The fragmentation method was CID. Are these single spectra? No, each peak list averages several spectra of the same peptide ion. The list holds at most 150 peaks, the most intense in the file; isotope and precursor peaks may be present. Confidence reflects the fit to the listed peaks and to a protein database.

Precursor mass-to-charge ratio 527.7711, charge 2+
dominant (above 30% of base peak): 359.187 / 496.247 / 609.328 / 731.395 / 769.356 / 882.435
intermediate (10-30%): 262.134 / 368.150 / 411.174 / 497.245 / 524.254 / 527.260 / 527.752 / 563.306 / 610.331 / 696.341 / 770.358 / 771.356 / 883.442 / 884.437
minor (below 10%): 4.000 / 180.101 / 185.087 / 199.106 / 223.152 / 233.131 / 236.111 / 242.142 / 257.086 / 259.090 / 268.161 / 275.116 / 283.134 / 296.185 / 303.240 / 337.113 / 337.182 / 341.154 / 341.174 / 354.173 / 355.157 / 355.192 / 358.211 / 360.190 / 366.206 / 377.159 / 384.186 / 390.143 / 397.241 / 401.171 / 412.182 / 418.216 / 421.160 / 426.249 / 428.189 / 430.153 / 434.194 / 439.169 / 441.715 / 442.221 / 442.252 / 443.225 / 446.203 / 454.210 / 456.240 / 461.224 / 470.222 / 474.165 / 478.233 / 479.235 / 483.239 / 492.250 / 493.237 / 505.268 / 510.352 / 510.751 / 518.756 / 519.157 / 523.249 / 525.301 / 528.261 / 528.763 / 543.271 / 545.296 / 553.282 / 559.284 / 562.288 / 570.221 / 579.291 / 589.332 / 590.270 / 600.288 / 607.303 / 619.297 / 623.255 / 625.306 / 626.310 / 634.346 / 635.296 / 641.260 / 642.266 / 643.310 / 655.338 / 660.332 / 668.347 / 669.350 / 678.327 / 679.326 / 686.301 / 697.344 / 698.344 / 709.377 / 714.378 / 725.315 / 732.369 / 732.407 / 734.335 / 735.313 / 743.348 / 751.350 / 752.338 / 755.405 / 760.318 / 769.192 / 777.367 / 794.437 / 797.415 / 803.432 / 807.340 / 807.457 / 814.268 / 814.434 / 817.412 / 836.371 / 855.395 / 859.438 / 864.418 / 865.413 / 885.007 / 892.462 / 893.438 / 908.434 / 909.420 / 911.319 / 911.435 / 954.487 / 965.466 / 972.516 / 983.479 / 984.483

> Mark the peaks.
262.134 -> y2; 268.161 -> b3-H2O; 341.174 -> y3-H2O; 359.187 -> y3; 360.190 -> y3 iso1; 411.174 -> C(+57.02)IH internal; 412.182 -> C(+57.02)IH internal iso1; 428.189 -> b4-H2O; 441.715 -> y7 2+; 446.203 -> b4; 478.233 -> y4-H2O; 479.235 -> y4-H2O iso1; 483.239 -> y8-H2O 2+; 492.250 -> y8 2+; 496.247 -> y4; 497.245 -> y4 iso1; 518.756 -> precursor-H2O 2+; 524.254 -> LC(+57.02)IH internal; 559.284 -> b5; 609.328 -> y5; 610.331 -> y5 iso1; 668.347 -> a6; 678.327 -> b6-H2O; 696.341 -> b6; 697.344 -> b6 iso1; 698.344 -> b6 iso2; 751.350 -> y6-H2O; 752.338 -> y6-NH3; 769.356 -> y6; 770.358 -> y6 iso1; 771.356 -> y6 iso2; 864.418 -> y7-H2O; 865.413 -> y7-NH3; 882.435 -> y7; 883.442 -> y7 iso1; 884.437 -> y7 iso2; 908.434 -> b8; 965.466 -> y8-H2O; 983.479 -> y8; 984.483 -> y8 iso1

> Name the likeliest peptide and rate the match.
ATLC(+57.02)IHPDK, secure, 99%

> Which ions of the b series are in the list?
b4, b5, b6 and b8.

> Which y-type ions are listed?
y2, y3, y4, y5, y6, y7 and y8.

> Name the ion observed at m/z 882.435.
m/z 882.435 is y7: the last 7 residues (LCIHPDK), charge 1+.